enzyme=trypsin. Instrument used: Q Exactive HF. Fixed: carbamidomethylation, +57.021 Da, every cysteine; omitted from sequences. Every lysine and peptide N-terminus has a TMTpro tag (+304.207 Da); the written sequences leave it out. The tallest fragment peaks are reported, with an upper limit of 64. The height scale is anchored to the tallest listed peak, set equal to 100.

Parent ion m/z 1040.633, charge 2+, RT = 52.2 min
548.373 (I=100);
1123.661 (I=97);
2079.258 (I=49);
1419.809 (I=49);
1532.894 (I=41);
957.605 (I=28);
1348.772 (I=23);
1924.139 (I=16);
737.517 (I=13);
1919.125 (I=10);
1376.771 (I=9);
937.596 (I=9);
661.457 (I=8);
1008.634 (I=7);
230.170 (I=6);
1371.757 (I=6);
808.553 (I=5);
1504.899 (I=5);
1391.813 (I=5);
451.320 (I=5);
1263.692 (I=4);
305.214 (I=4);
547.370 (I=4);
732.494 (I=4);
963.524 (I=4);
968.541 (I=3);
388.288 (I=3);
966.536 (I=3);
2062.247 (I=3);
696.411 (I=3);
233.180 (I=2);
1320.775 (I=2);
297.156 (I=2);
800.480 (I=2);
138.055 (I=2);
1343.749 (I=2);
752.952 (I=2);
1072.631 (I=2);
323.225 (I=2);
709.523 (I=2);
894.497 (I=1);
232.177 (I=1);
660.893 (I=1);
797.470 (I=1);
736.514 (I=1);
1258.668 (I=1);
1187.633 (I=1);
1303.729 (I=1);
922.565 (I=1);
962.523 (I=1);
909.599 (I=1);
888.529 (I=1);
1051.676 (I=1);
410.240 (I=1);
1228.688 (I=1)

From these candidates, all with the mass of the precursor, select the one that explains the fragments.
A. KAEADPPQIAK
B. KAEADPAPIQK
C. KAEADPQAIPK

Select C (KAEADPQAIPK).

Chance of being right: 99%
Peak labels: 548.373 is y2; 1123.661 is b5; 1419.809 is b8; 1532.894 is b9; 957.605 is y6; 1348.772 is b7; 737.517 is b1; 937.596 is b3; 661.457 is y3; 1008.634 is b4; 808.553 is b2; 1504.899 is a9; 1391.813 is a8; 451.320 is y1; 305.214 is intact tag; 732.494 is y4; 1320.775 is a7; 297.156 is int. PQA; 1343.749 is y10; 1072.631 is y7; 709.523 is a1; 909.599 is a3; 410.240 is int. PQAI